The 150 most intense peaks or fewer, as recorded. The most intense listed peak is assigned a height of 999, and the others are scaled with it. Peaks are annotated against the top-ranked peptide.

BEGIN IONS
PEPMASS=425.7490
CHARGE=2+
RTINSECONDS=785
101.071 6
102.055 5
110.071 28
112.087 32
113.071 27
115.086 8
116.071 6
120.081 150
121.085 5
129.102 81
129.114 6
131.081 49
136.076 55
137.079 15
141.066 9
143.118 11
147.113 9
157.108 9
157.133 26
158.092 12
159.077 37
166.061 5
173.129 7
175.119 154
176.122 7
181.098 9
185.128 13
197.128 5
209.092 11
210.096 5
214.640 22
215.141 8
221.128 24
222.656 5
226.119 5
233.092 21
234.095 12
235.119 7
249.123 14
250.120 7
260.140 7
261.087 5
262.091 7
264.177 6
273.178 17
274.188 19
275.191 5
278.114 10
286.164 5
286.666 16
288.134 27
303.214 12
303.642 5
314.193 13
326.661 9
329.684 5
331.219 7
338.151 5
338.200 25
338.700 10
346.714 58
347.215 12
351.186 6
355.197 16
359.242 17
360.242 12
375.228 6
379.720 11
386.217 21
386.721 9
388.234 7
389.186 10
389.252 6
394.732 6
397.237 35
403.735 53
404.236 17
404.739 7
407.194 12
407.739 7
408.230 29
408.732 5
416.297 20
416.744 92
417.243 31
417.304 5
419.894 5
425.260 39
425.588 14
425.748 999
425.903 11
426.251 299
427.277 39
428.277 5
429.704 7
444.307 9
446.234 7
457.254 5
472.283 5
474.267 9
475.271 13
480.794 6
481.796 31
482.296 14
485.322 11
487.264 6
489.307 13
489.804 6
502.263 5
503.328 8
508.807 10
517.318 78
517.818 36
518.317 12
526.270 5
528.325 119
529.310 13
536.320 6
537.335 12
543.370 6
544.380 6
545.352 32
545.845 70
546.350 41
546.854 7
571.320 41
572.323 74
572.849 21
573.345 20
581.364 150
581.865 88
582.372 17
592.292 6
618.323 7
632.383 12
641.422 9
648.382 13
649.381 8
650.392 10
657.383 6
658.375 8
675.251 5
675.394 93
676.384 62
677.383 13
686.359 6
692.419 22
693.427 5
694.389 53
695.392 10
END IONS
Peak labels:
175.119	y1+ +R
331.219	y2+ +R
444.307	y3+ +I
545.352	y4+ +T
273.178	y4++
692.419	y5+ +F
346.714	y5++
397.237	y6++ +T
159.077	b2+ +GT
407.194	b4+ +FT
676.384	b6+ +IR
157.108	y1-H2O+
158.092	y1-NH3+
314.193	y2-NH3+
528.325	y4-NH3+
264.177	y4-H2O++
675.394	y5-NH3+
338.200	y5-NH3++
388.234	y6-H2O++
141.066	b2-H2O+
288.134	b3-H2O+
389.186	b4-H2O+
502.263	b5-H2O+
329.684	b6-H2O++
131.081	a2+
648.382	a6+
416.744	precursor-H2O++
425.748	precursor++
197.128	internal TI-H2O
215.141	internal TI
221.128	internal TF-CO
249.123	internal TF
112.087	imm. R-NH3
120.081	imm. F
129.114	imm. R
121.085	imm. F isotope
176.122	y1+ isotope
338.700	y5-NH3++ isotope
347.215	y5++ isotope
417.243	precursor-H2O++ isotope
426.251	precursor++ isotope
649.381	a6+ isotope
677.383	b6+ isotope
693.427	y5+ isotope
Ranked matches:
- GTFTIRR	99%
Modified residues: none | Formula: C37H63N13O10 | Explained intensity: 58% | Species: Akkermansia muciniphila | Neutral mass: 849.483 Da | Residues whose order the peaks leave open: none

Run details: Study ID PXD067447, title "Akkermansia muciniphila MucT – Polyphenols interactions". Sample: Akkermansia muciniphila ATCC BAA-835. Sample details: strain: MucT (ATCC BAA-835); material: cells; medium: basal medium; treatment: vehicle control; time: 21 h. The proteins were cleaved with trypsin. Instrument: Orbitrap Exploris 480 (fragmentation by HCD).